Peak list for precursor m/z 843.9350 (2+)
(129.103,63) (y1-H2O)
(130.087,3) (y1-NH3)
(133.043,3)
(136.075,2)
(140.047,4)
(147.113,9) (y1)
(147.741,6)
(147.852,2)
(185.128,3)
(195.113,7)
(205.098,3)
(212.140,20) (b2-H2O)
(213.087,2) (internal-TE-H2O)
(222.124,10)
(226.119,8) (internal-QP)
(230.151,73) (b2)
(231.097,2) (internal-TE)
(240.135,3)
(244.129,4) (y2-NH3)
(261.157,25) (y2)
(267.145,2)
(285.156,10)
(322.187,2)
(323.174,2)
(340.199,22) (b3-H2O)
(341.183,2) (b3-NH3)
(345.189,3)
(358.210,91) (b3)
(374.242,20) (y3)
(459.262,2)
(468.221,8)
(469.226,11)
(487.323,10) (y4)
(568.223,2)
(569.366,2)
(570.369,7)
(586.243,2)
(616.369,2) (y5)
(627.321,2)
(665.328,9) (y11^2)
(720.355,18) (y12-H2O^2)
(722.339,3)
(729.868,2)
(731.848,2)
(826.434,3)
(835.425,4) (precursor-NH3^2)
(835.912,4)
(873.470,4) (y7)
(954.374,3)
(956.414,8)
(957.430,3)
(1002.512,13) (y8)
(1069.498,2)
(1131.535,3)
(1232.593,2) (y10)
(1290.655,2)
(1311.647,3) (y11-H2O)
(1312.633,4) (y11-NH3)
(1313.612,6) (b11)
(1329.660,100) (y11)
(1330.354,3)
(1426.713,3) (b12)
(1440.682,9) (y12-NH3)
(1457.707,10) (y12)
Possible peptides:
1. TKQPTEEEQEILNK	very strong, 99%
Calculated monoisotopic mass: 1685.8472 Da; Mass error: +4.9 ppm; Explained intensity: 79%; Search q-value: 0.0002; Source protein: 40S ribosomal protein S8 (NEMVEDRAFT_v1g195152, A7T0C1); Order not fixed by the main ion series: T1-K2, T5-E6, E8-Q9

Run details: The origin of the sample is Nematostella vectensis. The sample: material: whole polyps (3 females pooled); strain: North Carolina population; treatment: control (20 °C, normal conditions). The proteins had been digested by trypsin. Instrument: Q Exactive (fragmentation by HCD).